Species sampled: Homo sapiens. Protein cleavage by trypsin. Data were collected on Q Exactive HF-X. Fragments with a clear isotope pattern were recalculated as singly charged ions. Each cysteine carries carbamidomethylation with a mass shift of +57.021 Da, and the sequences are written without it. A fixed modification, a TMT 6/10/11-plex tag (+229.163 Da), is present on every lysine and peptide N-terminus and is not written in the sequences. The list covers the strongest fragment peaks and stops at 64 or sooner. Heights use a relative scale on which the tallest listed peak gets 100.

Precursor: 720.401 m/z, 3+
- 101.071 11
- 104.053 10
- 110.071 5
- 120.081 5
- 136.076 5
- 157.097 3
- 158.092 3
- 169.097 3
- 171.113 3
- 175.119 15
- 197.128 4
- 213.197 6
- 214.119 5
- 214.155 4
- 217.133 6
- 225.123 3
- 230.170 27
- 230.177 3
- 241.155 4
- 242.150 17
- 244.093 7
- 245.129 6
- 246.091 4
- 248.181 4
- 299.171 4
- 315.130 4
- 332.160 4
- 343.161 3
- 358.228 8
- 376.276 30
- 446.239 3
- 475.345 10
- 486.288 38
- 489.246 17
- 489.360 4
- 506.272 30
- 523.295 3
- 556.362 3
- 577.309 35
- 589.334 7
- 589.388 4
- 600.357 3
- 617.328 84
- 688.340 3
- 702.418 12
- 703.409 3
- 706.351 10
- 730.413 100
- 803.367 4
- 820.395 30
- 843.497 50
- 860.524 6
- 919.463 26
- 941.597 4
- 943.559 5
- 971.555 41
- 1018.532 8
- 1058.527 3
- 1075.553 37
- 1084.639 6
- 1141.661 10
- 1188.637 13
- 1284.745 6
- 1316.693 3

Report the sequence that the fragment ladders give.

With m/z 720.401 and charge 3+, the precursor has a neutral mass of 2158.181 Da.

y series (read from the C-terminus; start 19.018, water plus a proton):
y1 175.119: +156.101 = R
y? 506.272: +331.153 = unidentified residues
y? 577.309: +71.037 = A
y? 706.351: +129.042 = E
y? 820.395: +114.044 = N
y? 919.463: +99.068 = V
y? 1018.532: +99.069 = V
y? 1075.553: +57.021 = G
y? 1188.637: +113.084 = L/I
y? 1316.693: +128.056 = Q
How far from the last y ion to MH+? 842.50 = unidentified residues

b ladder from the N-terminus, baseline proton = 1.007:
b1 358.228: +357.221 = Q with the terminal +229.16
b2 486.288: +128.060 = Q
b3 617.328: +131.040 = M
b4 730.413: +113.085 = L/I
b5 843.497: +113.084 = L/I
b6 971.555: +128.058 = Q
b7 1084.639: +113.084 = L/I
b8 1141.661: +57.022 = G

The steps fix QQMLLQLGVVNEA[gap 331.153]R, where a mass stands for residues that they leave open. I and L are not distinguished.

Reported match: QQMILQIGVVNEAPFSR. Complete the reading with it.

Gap 331.153 -> PFS (331.153)
Its calculated mass is 2158.177 Da, and the precursor gives 2158.181.

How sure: 99%
Annotated peaks:
ion	m/z
y1	175.12
y4	506.27
y5	577.31
y6	706.35
y7	820.40
y8	919.46
y9	1018.53
y10	1075.55
y11	1188.64
y12	1316.69
b1	358.23
b2	486.29
b3	617.33
b4	730.41
b5	843.50
b6	971.56
b7	1084.64
b8	1141.66
y1-NH3	158.09
y4-NH3	489.25
y6-H2O	688.34
y7-NH3	803.37
y10-NH3	1058.53
a3	589.33
a4	702.42
a6	943.56
internal-GV	157.10
internal-AP	169.10
internal-IG	171.11
internal-VN	214.12
internal-LQ-CO	214.16
internal-PF-CO	217.13
internal-LQ	242.15
internal-NE	244.09
internal-PF	245.13
internal-QIG	299.17
internal-NEA	315.13
internal-PFS	332.16
internal-VNE	343.16
imm(Q)	101.07
imm(M)	104.05
imm(F)	120.08
cleaved tag	230.17